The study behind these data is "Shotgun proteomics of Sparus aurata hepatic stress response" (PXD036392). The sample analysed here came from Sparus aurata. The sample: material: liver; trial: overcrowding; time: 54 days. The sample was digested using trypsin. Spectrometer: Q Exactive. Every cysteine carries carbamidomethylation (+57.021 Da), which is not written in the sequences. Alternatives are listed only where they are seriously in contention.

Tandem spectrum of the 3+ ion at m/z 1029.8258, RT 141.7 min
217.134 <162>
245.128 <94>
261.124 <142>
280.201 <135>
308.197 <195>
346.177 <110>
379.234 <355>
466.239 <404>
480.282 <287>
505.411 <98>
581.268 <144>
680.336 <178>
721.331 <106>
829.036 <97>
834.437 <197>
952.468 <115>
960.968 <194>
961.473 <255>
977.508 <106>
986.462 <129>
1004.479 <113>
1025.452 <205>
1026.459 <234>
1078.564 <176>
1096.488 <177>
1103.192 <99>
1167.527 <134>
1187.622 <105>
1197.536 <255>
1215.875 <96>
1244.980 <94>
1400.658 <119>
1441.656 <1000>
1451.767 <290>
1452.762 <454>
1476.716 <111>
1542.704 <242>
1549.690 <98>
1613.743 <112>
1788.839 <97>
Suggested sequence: TAAAGM[Oxidation]DLSGIYPPIATPFTATEDVDYQR
Match confidence: probable, 90%
PTMs: oxidation on M6
Chemical formula: C136H207N33O47S
Precursor error: +0.4 ppm
Matched intensity: 68%
Bond coverage: 11 of 28
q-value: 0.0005
Source protein: 4-hydroxy-2-oxoglutarate aldolase, mitochondrial (HOGA1, A0A671WT36)
Protein's organism: Sparus aurata
Neutral mass: 3086.456 Da
Cleavage: one end was not made by the enzyme
Peak assignments:
1441.656 y12
466.239 y3
379.234 int(PPIA)
480.282 int(PPIAT)
1197.536 y10
961.473 y17^2+ M+1
1542.704 y13
1026.459 y8 M+1
1025.452 y8
308.197 int(PPI)
960.968 y17^2+
680.336 y5
1096.488 y9
217.134 int(PF-CO)
581.268 y4
261.124 int(YP)
1167.527 b12
986.462 b11-H2O
1004.479 b11
1613.743 y14
346.177 int(TPF)
721.331 y12^2+
245.128 int(PF)